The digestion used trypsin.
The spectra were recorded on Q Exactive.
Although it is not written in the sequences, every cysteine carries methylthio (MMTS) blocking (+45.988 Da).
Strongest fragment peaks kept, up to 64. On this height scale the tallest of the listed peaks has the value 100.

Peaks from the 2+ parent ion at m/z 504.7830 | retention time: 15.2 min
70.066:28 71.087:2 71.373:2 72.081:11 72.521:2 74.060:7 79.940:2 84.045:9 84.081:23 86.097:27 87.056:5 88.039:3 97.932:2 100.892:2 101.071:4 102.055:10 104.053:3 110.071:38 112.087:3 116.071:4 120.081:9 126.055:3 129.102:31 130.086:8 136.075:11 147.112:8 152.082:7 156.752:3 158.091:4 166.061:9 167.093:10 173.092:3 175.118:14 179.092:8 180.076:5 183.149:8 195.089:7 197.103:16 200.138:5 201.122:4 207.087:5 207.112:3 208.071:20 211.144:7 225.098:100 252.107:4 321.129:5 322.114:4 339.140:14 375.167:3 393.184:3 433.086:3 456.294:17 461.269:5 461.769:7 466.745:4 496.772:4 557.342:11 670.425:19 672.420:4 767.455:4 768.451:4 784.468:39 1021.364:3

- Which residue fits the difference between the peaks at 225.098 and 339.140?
  The separation is 114.042, consistent with asparagine (N) at residue mass 114.043.

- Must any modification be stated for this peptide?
  No, none.

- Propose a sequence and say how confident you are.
  SHNLTPLAR
Assignment confidence: high, 99%
Alternative assignments: none

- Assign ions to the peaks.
  Imm-P = 70.066, Imm-T = 74.060, Imm-L/I = 86.097, Imm-N = 87.056, Imm-H = 110.071, Imm-R-NH3 = 112.087, y1-NH3 = 158.091, y1 = 175.118, int PL-CO = 183.149, a2 = 197.103, b2-H2O = 207.087, int PL = 211.144, b2 = 225.098, int HN = 252.107, b3-H2O = 321.129, b3-NH3 = 322.114, b3 = 339.140, y4 = 456.294, y8²⁺ = 461.269, y5 = 557.342, y6 = 670.425, y7 = 784.468

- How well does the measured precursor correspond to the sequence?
  Error +0.2 ppm vs. calculated m/z 504.7829.

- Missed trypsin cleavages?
  None were missed.

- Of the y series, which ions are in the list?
  y1, y4, y5, y6, y7 and y8.